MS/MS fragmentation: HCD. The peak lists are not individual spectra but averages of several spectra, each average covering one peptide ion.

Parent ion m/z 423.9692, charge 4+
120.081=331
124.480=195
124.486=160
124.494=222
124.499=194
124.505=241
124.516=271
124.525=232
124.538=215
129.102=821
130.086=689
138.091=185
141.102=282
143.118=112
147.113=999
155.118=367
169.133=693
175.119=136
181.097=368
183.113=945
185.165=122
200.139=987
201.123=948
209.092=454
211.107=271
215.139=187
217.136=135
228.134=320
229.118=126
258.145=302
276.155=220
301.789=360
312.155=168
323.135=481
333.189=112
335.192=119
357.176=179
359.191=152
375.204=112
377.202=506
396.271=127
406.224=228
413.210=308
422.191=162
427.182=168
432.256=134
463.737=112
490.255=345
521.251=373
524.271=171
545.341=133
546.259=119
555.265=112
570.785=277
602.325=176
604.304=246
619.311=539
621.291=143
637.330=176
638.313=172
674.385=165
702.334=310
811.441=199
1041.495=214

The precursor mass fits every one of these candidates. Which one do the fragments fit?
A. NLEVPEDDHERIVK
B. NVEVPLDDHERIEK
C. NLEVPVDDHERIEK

C.

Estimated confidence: 99%
Matched peaks:
129.102,y1-H2O+
130.086,y1-NH3+
147.113,y1+
200.139,a2+
211.107,b2-NH3+
228.134,b2+
258.145,y2-H2O+
276.155,y2+
312.155,int PVD
357.176,b3+
406.224,y6++
413.210,y10+++
427.182,int PVDD
463.737,y7++
521.251,y8++
545.341,y4+
570.785,y9++
619.311,y10++
674.385,y5+
811.441,y6+
1041.495,y8+